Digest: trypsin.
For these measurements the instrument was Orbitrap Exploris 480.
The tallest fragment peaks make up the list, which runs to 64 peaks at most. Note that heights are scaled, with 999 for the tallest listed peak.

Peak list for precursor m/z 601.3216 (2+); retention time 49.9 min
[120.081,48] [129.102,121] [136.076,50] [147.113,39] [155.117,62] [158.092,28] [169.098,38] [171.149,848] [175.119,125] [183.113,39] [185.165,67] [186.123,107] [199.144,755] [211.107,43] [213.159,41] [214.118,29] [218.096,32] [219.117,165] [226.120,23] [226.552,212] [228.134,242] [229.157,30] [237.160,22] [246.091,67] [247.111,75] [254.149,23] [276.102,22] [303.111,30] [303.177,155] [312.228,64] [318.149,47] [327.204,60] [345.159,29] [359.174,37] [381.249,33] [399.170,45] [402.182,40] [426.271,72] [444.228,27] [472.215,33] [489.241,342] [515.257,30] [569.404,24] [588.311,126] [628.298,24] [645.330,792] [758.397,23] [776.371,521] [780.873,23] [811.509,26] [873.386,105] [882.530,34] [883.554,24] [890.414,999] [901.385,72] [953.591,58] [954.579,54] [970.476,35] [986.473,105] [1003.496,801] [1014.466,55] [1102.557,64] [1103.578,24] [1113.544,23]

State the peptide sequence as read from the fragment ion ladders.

The 2+ precursor at m/z 601.3216 corresponds to a neutral mass of 1200.629 Da.

The y series goes from the C-terminus, and its starting value is water plus a proton (19.018):
y1 175.119: +156.101 = R
y? 303.177: +128.058 = a gap that may be Q, or A + G (this step gives no order)
y? 489.241: +186.064 = a gap that may be W, or A + D, or E + G (this step gives no order)
y? 588.311: +99.070 = V
y? 645.330: +57.019 = G
y? 776.371: +131.041 = M
y? 890.414: +114.043 = N
y? 1003.496: +113.082 = L/I
y? 1102.557: +99.061 = V
Intact peptide (MH+) less the final y ion: 99.08 = V

b series from the N-terminal end, starting value H+ (1.007):
b2 199.144: +198.137 = a mass that would fit V + V
b3 312.228: +113.084 = L/I
b4 426.271: +114.043 = N

So far the sequence reads VVLNMGV[186.064 Da][128.058 Da]R, with masses in place of the unread parts. I and L are not distinguished.

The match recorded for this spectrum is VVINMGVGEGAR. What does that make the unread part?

GE weighs 186.064, for the gap of 186.064.
GA weighs 128.059, for the gap of 128.058.
Its calculated mass is 1200.628 Da, and the precursor gives 1200.629.

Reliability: confident, 99%
Peak identities:
- 890.414: y9
- 171.149: a2
- 1003.496: y10
- 645.330: y7
- 199.144: b2
- 776.371: y8
- 489.241: y5
- 228.134: internal IN
- 303.177: y3
- 588.311: y6
- 175.119: y1
- 873.386: y9-NH3
- 986.473: y10-NH3
- 426.271: b4
- 185.165: internal VI-CO
- 246.091: internal NM
- 1102.557: y11
- 312.228: b3
- 327.204: internal VIN
- 213.159: internal VI
- 402.182: internal NMGV
- 359.174: internal INM
- 472.215: y5-NH3
- 218.096: internal NM-CO
- 303.111: internal NMG
- 345.159: internal MGVG
- 214.118: internal GVG
- 158.092: y1-NH3
- 628.298: y7-NH3